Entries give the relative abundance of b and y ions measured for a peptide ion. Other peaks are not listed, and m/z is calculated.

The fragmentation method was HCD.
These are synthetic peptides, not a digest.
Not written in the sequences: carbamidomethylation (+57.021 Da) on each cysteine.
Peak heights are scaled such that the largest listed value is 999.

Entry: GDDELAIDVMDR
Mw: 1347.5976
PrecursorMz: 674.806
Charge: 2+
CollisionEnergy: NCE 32
peak_mz: [173.0557,175.1190,288.0826,290.1459,417.1252,421.1864,520.2548,530.2093,601.2464,635.2817,748.3658,819.4029,932.4870,1061.5295,1176.5565]
height: [88,265,246,40,163,111,321,67,55,498,611,999,377,61,32]
annotation: ["b2","y1","b3","y2","b4","y3","y4","b5","b6","y5","y6","y7","y8","y9","y10"]

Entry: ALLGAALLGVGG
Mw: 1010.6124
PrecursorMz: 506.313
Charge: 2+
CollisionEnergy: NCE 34
peak_mz: [133.0608,185.1284,232.1292,289.1506,298.2125,355.2340,402.2347,426.2711,497.3082,610.3923,723.4763,780.4978]
height: [999,455,138,57,126,145,87,314,487,335,53,97]
annotation: ["y2","b2","y3","y4","b3","b4","y5","b5","b6","b7","b8","b9"]

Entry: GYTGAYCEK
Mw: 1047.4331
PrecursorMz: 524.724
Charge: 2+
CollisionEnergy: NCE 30
peak_mz: [147.1128,221.0921,276.1554,322.1397,364.1576,414.6815,436.1860,599.2494,670.2865,727.3079,828.3557]
height: [157,355,22,138,64,164,255,465,346,999,946]
annotation: ["y1","b2","y2","b3","y6++","y7++","y3","y4","y5","y6","y7"]

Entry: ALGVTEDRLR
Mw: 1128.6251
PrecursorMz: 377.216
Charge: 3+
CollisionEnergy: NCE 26
peak_mz: [175.1190,185.1284,222.6557,242.1499,280.1692,288.2030,341.2183,344.6905,395.2143,444.3041,444.7485,473.2592,529.8013,559.3311,688.3737,789.4213]
height: [22,42,53,7,27,6,1,4,53,13,39,999,87,3,2,9]
annotation: ["y1","b2","y3++","b3","y4++","y2","b4","y5++","y6++","y3","y7++","y8++","y9++","y4","y5","y6"]

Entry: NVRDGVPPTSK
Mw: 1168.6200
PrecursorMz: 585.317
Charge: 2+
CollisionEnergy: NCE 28
peak_mz: [147.1128,234.1448,369.6983,370.2197,418.2247,432.2453,468.7485,485.2467,529.2980,542.2681,641.3365,685.3879,738.3893,800.4149,936.4897,1023.5218]
height: [140,240,130,16,22,90,24,79,783,19,999,31,86,29,152,113]
annotation: ["y1","y2","b7++","b3","b8++","y4","b9++","b4","y5","b5","b6","y7","b7","y8","b9","b10"]

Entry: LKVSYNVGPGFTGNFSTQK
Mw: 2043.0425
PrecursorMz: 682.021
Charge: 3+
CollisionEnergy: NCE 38
peak_mz: [147.1128,242.1863,275.1714,341.2547,376.2191,428.2867,463.2511,592.2908,610.3195,705.3930,724.3624,781.3839,804.4614,861.4828,882.4316,1015.5571,1029.5000,1086.5215,1183.5742,1240.5957]
height: [599,380,316,263,613,65,809,265,402,319,330,865,104,130,999,113,247,356,243,90]
annotation: ["y1","b2","y2","b3","y3","b4","y4","y11++","y5","b6","y6","y7","b7","b8","y8","b10","y9","y10","y11","y12"]

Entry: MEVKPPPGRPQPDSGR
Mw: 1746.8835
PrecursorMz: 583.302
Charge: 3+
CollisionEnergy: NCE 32
peak_mz: [175.1190,261.0904,319.1725,360.1588,485.2467,488.2537,496.7709,531.2521,533.7731,582.2994,585.3065,630.8258,694.8733,715.3665,744.4075,756.3635,808.9288,1066.5388]
height: [11,200,81,55,3,8,5,7,37,125,8,999,86,6,63,19,12,4]
annotation: ["y1","b2","y3","b3","y9++","b4","b9++","y5","y10++","y11++","b5","y12++","y13++","b13++","y14++","y7","y15++","y10"]

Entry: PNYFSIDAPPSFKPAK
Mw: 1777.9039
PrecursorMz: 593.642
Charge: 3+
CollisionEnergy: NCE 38
peak_mz: [147.1128,212.1030,218.1499,315.2027,375.1663,387.7291,436.2554,443.2976,522.2347,529.2875,590.3661,609.2667,629.3455,677.3981,722.3508,774.4509,837.3777,871.5036,908.4149,942.5407,1057.5676]
height: [259,809,120,771,677,368,627,160,207,31,92,330,28,206,61,999,245,444,31,64,48]
annotation: ["y1","b2","y2","y3","b3","y7++","y8++","y4","b4","y10++","y5","b5","y12++","y6","b6","y7","b7","y8","b8","y9","y10"]

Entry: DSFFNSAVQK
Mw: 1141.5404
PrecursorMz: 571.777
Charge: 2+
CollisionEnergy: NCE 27
peak_mz: [147.1128,203.0663,275.1714,350.1347,374.2398,445.2769,470.7480,532.3090,646.3519,793.4203,940.4887]
height: [224,154,100,147,59,81,245,253,817,999,216]
annotation: ["y1","b2","y2","b3","y3","y4","y8++","y5","y6","y7","y8"]

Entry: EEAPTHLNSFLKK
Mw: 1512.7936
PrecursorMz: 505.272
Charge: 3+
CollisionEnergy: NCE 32
peak_mz: [147.1128,259.0925,275.2078,368.7213,388.2918,493.7927,544.3166,592.8430,622.3923,628.3615,692.8828,736.4352,849.5193,986.5782,1087.6259]
height: [272,103,144,15,93,380,282,999,111,459,40,153,212,103,58]
annotation: ["y1","b2","y2","y6++","y3","y8++","y9++","y10++","y5","y11++","y12++","y6","y7","y8","y9"]

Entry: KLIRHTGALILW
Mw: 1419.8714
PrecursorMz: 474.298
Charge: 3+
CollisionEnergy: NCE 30
peak_mz: [205.0972,242.1863,318.1812,403.7534,439.2720,495.8140,511.3715,544.3494,552.3560,608.8981,648.4304,806.4995,877.5366,990.6207,1103.7048]
height: [435,8,82,17,282,999,6,12,608,155,12,5,40,99,38]
annotation: ["y1","b2","y2","b7++","b8++","b9++","b4","y4","b10++","b11++","b5","b7","b8","b9","b10"]